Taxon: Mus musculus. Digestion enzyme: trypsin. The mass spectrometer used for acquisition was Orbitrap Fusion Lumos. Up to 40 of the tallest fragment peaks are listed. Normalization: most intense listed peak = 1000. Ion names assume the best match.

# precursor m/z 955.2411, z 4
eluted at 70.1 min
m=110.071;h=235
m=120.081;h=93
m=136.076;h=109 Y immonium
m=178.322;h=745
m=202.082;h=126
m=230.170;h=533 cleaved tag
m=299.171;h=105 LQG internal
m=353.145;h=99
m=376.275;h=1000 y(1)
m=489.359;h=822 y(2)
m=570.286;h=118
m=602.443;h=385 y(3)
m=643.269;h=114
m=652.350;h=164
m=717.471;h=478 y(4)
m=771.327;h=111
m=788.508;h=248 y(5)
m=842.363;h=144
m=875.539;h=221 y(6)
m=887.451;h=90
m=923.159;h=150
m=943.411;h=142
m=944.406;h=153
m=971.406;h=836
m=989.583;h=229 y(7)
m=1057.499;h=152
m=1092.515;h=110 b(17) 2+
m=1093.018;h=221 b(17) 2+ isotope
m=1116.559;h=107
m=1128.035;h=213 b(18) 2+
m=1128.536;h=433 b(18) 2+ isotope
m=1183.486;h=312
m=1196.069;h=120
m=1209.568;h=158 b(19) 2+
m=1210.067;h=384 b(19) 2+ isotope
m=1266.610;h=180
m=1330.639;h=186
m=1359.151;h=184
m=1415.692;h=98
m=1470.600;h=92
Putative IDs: {"[+229.1629]-QREEQAEPDGTEVADK[+100.0160]AAYLQGLNSADLLK[+229.1629]": 0.35, "anything else": 0.65}
Precursor neutral mass: 3816.935 Da